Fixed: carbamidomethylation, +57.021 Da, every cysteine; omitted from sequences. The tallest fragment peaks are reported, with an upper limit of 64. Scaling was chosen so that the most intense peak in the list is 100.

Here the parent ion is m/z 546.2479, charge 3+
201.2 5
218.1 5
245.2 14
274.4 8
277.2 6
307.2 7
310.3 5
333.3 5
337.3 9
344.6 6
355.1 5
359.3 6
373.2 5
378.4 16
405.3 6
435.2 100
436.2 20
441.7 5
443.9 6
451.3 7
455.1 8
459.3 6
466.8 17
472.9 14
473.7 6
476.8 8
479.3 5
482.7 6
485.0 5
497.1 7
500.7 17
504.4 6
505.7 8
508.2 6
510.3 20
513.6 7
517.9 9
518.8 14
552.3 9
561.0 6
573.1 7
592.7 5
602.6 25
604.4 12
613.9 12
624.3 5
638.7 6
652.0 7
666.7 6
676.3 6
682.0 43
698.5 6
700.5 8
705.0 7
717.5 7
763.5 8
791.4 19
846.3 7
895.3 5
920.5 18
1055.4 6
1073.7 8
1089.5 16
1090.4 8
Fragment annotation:
m/z 201.2: a2
m/z 307.2: y2
m/z 378.4: y3
m/z 435.2: y4
m/z 436.2: y4 iso1
m/z 604.4: b5
m/z 676.3: y6
m/z 705.0: y12 2+
m/z 717.5: b6
m/z 791.4: y7
m/z 920.5: y8
m/z 1089.5: b9
m/z 1090.4: b9 iso1
Proposed peptides:
1. DLCNTLEDQLGACK (confident, 99%)
PTMs: only the fixed ones; Elemental formula: C65H109N19O26S2; Residues the ladder does not order: D1-L2, C3-T5, C13-K14

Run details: Source organism: Sus scrofa domesticus. The sample: strain: Pietrain; material: epididymal spermatozoa; health: mature fertile; fraction: gel band 18; extract: SDS extraction, SDS-PAGE in-gel tryptic digest. The enzyme used for digestion was trypsin. Acquired on LTQ Orbitrap Velos with CID. Fragment masses are of low resolution, good to about 0.5 m/z.